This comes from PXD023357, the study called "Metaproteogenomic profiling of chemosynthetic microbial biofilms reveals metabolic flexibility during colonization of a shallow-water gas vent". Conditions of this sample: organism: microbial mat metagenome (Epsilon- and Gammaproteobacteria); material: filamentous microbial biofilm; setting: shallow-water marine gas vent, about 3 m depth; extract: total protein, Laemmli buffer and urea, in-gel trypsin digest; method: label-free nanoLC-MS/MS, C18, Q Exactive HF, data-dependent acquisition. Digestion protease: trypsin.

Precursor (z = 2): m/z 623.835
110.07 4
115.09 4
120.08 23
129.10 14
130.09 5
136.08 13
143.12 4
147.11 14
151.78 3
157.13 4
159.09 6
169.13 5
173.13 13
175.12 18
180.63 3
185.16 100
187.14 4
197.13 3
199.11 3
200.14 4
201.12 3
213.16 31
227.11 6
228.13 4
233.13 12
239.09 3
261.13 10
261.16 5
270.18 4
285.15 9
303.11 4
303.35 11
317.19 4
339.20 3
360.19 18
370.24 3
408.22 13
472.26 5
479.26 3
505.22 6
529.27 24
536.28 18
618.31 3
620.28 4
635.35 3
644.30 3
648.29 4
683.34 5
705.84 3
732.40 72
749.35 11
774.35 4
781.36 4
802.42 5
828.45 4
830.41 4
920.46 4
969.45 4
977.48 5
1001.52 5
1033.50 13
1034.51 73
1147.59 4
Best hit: VIGGGMPVGAFGGK
Assignment confidence: very strong
Mods: none
Chemical formula: C56H91N15O15S
Intensity explained: 65%
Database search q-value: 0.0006
Residues whose order the peaks leave open: G5-M6
Labelled peaks: 120.08 imm(F), 129.10 y1-H2O, 130.09 y1-NH3, 147.11 y1, 169.13 PV-CO internal, 185.16 a2, 197.13 PV internal, 213.16 b2, 228.13 IGG internal, 261.16 y3, 270.18 b3, 285.15 IGGG internal, 303.11 GGGM internal, 408.22 y4, 472.26 PVGAF internal, 479.26 y5, 529.27 PVGAFG internal, 536.28 y6, 635.35 y7, 732.40 y8, 920.46 y10, 977.48 y11, 1034.51 y12, 1147.59 y13